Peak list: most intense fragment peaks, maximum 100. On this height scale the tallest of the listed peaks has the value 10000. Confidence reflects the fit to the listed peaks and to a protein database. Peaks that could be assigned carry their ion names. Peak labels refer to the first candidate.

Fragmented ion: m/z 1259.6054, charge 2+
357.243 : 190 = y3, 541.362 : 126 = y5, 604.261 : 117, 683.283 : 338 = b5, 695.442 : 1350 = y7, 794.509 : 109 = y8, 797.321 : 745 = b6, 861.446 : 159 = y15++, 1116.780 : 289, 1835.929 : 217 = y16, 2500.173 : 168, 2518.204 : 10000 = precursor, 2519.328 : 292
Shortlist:
  FDYAWNPYYGTW[Dioxidation]QVPGIALPK [long shot]
Measured neutral mass: 2517.196 Da

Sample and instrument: The protein sample was treated with trypsin for digestion. Note that the data were acquired on timsTOF Pro with CID fragmentation.